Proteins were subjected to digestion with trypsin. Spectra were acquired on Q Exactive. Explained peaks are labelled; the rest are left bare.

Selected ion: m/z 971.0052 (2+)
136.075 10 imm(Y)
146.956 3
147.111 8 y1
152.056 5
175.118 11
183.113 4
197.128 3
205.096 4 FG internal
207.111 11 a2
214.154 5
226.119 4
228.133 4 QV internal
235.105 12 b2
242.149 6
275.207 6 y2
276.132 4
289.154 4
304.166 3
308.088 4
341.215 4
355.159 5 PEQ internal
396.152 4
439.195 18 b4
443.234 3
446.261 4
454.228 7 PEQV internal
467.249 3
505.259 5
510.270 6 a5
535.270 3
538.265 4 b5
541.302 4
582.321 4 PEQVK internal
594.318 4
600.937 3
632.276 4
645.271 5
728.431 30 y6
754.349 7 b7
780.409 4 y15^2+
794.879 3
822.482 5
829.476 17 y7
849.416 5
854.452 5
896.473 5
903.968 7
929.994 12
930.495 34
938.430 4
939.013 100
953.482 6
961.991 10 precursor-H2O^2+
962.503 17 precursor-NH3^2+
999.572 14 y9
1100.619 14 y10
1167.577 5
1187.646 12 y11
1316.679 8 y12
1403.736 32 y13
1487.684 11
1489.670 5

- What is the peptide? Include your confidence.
  - AYFGVSESTGLTPEQVKK | confident, 99%

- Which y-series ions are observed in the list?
  y1, y2, y6, y7, y9, y10, y11, y12, y13 and y15.

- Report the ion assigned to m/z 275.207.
  Peak at m/z 275.207, assigned y2: the last 2 residues (KK), charge 1+.

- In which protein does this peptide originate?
  Calcium-transporting ATPase (atp2a1, Q642Z0), residues 14 to 31.